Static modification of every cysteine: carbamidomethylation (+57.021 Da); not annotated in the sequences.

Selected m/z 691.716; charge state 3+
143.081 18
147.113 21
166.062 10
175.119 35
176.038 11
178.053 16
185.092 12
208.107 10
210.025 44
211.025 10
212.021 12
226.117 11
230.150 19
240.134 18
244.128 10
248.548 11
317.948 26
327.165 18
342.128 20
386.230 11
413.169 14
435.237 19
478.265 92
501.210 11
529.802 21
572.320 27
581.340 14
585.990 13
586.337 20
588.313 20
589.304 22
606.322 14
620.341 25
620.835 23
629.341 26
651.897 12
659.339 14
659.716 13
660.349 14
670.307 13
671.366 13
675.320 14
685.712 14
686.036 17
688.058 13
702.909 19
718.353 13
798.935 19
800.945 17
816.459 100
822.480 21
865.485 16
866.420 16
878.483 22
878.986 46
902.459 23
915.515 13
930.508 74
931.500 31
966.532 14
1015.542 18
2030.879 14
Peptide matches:
1. AATTKADKDIKNPIQPSFK	high
Chemical formula: C92H153N25O29 | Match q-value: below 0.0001 | Protein match: Mitochondrial nucleoid-associated protein 1 (MTNAP1, Q9BSJ5) | Position in protein: 103-121 | Organism: Homo sapiens | Measured neutral mass: 2072.126 Da | Order taken from the database: T4-K5, A6-D7, K8-D9, P13-I14, P16-F18
Peaks accounted for: 147.113 (y1), 478.265 (y4), 606.322 (y5), 816.459 (y7), 930.508 (y8), 529.802 (y9^2+), 586.337 (y10^2+), 800.945 (y14^2+), 915.515 (y16^2+), 143.081 (b2), 244.128 (b3), 659.339 (b7), 902.459 (b9), 1015.542 (b10), 572.320 (b11^2+), 629.341 (b12^2+), 588.313 (y5-18), 589.304 (y5-17), 226.117 (b3-18), 327.165 (b4-18), 620.341 (b12-18^2+), 620.835 (b12-17^2+), 685.712 (precursor-18^3+), 686.036 (precursor-17^3+), 185.092 (internal PS), 230.150 (internal TK)

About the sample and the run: Species listed for the study: Homo sapiens and Mus musculus. Protein cleavage by trypsin. Acquisition was done on Q Exactive.